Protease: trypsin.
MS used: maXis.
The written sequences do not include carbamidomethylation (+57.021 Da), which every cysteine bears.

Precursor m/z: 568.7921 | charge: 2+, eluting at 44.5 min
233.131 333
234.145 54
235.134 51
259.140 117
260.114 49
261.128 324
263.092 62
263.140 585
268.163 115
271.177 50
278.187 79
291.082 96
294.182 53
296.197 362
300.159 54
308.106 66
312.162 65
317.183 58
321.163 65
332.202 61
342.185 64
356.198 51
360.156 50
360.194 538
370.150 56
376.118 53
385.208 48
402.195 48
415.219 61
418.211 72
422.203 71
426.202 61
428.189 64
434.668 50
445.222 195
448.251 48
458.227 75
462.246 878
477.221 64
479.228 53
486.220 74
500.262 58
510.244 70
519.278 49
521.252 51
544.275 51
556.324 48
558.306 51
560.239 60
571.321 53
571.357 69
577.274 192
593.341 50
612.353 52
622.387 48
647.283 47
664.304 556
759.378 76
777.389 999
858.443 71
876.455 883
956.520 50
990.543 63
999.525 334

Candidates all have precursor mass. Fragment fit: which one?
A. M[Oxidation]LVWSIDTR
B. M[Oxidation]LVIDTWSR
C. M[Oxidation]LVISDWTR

C, peptide M[Oxidation]LVISDWTR.

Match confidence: secure, 99%
Ions assigned: {"777.389": "y6", "876.455": "y7", "462.246": "y3", "664.304": "y5", "360.194": "b3", "296.197": "b3-CH4SO", "233.131": "a2", "261.128": "b2", "445.222": "y3-NH3", "577.274": "y4", "259.140": "y2-NH3", "759.378": "y6-H2O", "858.443": "y7-H2O", "342.185": "b3-H2O", "332.202": "a3", "415.219": "int VISD", "560.239": "y4-NH3", "647.283": "y5-NH3"}